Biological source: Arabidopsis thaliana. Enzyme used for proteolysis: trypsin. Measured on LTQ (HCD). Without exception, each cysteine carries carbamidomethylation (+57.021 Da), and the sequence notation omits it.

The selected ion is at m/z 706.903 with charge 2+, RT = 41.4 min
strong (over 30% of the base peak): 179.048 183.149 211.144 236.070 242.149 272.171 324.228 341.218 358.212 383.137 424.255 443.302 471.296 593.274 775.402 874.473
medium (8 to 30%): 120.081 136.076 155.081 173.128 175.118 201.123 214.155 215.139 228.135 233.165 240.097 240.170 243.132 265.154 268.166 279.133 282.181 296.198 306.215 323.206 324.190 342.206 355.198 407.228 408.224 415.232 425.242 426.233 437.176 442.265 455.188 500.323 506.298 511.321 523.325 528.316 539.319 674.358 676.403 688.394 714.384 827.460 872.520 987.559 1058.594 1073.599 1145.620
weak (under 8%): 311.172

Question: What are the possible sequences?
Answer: PGLSALVTGGASGIGR
Estimated probability: 0.90

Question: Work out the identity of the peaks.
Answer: 155.081 b2, 175.118 y1, 240.170 a3, 268.166 b3, 355.198 b4, 408.224 b5-H2O, 426.233 b5, 511.321 a6, 539.319 b6, 674.358 y8, 775.402 y9, 874.473 y10, 987.559 y11, 1058.594 y12, 1145.620 y13